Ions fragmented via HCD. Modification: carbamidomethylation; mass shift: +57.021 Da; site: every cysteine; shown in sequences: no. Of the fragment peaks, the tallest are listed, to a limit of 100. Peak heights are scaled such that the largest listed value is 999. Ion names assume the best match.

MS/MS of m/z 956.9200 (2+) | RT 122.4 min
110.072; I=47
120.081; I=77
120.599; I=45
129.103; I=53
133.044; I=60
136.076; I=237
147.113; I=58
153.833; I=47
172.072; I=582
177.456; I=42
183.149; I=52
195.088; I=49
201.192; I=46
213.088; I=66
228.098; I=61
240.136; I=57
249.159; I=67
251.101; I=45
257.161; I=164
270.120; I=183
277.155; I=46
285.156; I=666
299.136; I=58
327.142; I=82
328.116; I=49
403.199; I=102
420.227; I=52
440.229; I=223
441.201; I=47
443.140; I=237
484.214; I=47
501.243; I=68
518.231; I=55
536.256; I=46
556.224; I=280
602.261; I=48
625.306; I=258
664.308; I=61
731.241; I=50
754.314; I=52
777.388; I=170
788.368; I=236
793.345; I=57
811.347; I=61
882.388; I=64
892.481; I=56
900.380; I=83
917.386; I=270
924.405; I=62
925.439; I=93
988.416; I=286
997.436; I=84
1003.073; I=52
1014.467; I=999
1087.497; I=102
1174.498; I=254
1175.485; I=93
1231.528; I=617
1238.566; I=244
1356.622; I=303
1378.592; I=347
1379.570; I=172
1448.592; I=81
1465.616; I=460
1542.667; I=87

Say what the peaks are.
  270.120 y2
  327.142 y3
  440.229 y4
  625.306 y6
  788.368 y7
  1014.467 y9
  1174.498 y10
  1231.528 y11
  1378.592 y12
  1465.616 y13
  172.072 b2
  285.156 b3
  900.380 y8-17
  997.436 y9-17
  1448.592 y13-17
  518.231 b5-17
  664.308 b6-18
  882.388 b16-17^2
  257.161 a3
  195.088 int. GH
  249.159 int. LY-28
  277.155 int. LY
  110.072 H immonium
  120.081 F immonium
  133.044 C(cam) immonium
  136.076 Y immonium

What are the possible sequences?
GNLYSFGCPEYGQLGHN
Reliability: 99%
Competing matches: none
Further peaks fit a co-eluting peptide: LPDDDPTAVAGSFSCTMK/2 at m/z 956.43, with y1 147.113, b4 441.201, b5 556.224, y8 917.386, y10 1087.497